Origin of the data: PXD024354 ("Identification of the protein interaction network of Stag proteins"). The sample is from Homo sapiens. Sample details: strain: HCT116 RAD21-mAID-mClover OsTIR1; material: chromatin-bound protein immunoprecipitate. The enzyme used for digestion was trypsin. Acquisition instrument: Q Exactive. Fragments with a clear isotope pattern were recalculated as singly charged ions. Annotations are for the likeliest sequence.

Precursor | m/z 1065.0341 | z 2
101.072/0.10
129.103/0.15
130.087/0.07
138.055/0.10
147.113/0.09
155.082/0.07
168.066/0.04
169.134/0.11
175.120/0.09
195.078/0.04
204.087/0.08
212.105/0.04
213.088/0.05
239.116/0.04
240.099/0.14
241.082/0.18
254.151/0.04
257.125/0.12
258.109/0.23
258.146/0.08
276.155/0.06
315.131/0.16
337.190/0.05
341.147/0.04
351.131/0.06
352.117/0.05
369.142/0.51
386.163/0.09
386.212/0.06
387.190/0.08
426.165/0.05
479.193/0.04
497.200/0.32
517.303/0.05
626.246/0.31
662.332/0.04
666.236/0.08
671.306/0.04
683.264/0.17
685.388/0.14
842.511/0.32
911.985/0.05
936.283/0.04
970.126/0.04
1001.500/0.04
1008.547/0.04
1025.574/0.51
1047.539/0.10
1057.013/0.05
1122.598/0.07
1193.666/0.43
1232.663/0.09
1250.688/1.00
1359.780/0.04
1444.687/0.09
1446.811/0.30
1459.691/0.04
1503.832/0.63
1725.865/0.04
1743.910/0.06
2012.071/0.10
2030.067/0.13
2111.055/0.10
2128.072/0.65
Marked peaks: 147.113 = y1 +K | 276.155 = y2 +E | 517.303 = y4 +LQ | 685.388 = y6 +PA | 1025.574 = y9 +PSR | 1193.666 = y11 +PA | 1250.688 = y12 +G | 1446.811 = y14 +PV | 1503.832 = y15 +G | 241.082 = b2 +[Gln->pyro-Glu]-QE | 369.142 = b3 +Q | 497.200 = b4 +Q | 626.246 = b5 +E | 683.264 = b6 +G | 1444.687 = b14 | 1725.865 = b17 +PAL | 129.103 = y1-H2O | 130.087 = y1-NH3 | 258.146 = y2-H2O | 387.190 = y3-NH3 | 1008.547 = y9-NH3 | 1743.910 = y17-NH3 | 351.131 = b3-H2O | 352.117 = b3-NH3 | 479.193 = b4-H2O | 666.236 = b6-NH3 | 213.088 = a2 | 341.147 = a3 | 155.082 = internal GP | 240.099 = internal EQ-H2O | 254.151 = internal GPV | 257.125 = internal QQ | 258.109 = internal EQ | 315.131 = internal QEG | 101.072 = imm Q
Candidates, best first:
* [Gln->pyro-Glu]-QEQQEGPVGPAPSRPALQEK (0.99)
Monoisotopic mass: 2128.0549 Da | Explained intensity: 70% | Backbone bonds with an ion: 13 of 19 | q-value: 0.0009 | Protein match: ATP-dependent RNA helicase DDX54 (DDX54, Q8TDD1) | Residues: 612-631 | Species: Homo sapiens | Order not fixed by the main ion series: Q1-E2, P7-V8, P10-A11, P12-R14, P15-A16